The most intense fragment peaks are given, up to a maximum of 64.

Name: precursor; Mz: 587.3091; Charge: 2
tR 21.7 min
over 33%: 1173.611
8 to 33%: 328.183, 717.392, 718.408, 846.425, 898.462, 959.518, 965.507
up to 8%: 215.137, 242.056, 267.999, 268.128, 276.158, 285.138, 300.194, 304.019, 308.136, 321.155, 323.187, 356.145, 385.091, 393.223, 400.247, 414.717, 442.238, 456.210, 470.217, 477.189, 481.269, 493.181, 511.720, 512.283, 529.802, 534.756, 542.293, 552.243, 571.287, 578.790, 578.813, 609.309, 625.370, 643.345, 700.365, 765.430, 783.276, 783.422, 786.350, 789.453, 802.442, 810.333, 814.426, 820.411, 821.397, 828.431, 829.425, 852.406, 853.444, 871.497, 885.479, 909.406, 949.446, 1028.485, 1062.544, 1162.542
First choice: DVLEGIRN[Deamidated]EK
Confidence: firm
Next best: none
Modifications: deamidation on N8; Chemical formula: C49H84N14O19; Calculated mass: 1172.6037 Da; Organism: Brucella abortus; Order not shown by the fragments: G5-R7, E9-K10
Fragment annotation: 1173.611 precursor; 959.518 y8; 846.425 y7; 717.392 y6; 328.183 b3; 898.462 b8; 414.717 y7-H2O++; 276.158 y2; 300.194 a3; 442.238 int GIRN[Deamidated]; 765.430 b7-H2O; 700.365 y6-NH3; 828.431 y7-H2O; 529.802 y9++; 578.790 precursor-NH3++; 783.422 b7; 643.345 y5-NH3

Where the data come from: This one is from Brucella abortus. The proteins had been digested by trypsin. Acquisition instrument: timsTOF Pro.